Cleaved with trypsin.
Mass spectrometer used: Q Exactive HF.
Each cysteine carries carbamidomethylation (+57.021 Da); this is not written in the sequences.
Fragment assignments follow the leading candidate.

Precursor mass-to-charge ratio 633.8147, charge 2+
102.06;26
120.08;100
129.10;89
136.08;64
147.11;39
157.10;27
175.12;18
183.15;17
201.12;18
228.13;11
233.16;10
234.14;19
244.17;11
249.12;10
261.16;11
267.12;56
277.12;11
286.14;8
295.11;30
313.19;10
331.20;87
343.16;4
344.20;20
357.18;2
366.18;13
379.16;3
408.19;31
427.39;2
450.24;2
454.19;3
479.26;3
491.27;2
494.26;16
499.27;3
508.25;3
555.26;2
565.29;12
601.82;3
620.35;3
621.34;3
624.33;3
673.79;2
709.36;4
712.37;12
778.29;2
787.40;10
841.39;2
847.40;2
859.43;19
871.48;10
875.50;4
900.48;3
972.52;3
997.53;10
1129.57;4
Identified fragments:
m/z 147.11: y1 +K
m/z 234.14: y2 +S
m/z 331.20: y3 +P
m/z 494.26: y4 +Y
m/z 712.37: y6 +FA
m/z 859.43: y7 +F
m/z 972.52: y8 +L
m/z 295.11: b2 +M[Oxidation]F
m/z 408.19: b3 +L
m/z 555.26: b4 +F
m/z 129.10: y1-18
m/z 313.19: y3-18
m/z 344.20: b3-64
m/z 491.27: b4-64
m/z 267.12: a2
m/z 601.82: parent-64^2
m/z 233.16: int FL-28
m/z 261.16: int FL
m/z 366.18: int FFA
m/z 479.26: int LFFA
m/z 120.08: imm F
m/z 136.08: imm Y
Possible sequences:
1. M[Oxidation]FLFFAYPSK (very strong, 99%)
Monoisotopic mass: 1265.6155 Da
Intensity explained: 72%
Cleavages seen: 7 of 9
Precursor neutral mass: 1265.615 Da
Order not fixed by the main ion series: M1-F2, F5-A6